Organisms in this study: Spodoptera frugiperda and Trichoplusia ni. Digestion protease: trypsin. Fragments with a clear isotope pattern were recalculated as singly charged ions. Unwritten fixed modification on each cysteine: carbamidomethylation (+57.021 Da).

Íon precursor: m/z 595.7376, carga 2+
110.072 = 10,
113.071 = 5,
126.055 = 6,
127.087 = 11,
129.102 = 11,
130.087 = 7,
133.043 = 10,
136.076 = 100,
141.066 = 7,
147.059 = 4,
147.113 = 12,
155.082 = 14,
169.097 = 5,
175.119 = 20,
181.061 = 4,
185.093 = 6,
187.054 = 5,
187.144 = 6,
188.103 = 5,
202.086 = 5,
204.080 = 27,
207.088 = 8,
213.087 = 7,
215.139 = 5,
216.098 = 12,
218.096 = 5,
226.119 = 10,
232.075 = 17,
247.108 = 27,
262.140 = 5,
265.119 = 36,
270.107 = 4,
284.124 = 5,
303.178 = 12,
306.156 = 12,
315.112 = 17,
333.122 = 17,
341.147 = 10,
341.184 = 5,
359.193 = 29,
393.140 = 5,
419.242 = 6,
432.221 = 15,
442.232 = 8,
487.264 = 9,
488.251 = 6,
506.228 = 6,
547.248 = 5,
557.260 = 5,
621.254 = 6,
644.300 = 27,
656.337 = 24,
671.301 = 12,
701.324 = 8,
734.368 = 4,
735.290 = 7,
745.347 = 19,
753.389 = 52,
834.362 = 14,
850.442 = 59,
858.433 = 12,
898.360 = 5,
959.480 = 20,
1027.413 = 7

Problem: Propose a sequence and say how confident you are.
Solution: EYYNDM[Oxidation]PDK, 0.99

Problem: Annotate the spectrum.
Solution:
| m/z | ion |
|---|---|
| 129.102 | y1-H2O+ |
| 130.087 | y1-NH3+ |
| 136.076 | imm. Y |
| 147.113 | y1+ |
| 262.140 | y2+ |
| 265.119 | a2+ |
| 341.184 | y3-H2O+ |
| 359.193 | y3+ |
| 393.140 | internal YND |
| 442.232 | y4-CH4SO+ |
| 506.228 | y4+ |
| 557.260 | y5-CH4SO+ |
| 621.254 | y5+ |
| 671.301 | y6-CH4SO+ |
| 834.362 | y7-CH4SO+ |
| 898.360 | y7+ |

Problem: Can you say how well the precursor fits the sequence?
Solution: Calc. m/z 595.7372, error +0.7 ppm.

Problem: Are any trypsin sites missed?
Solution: No missed cleavages.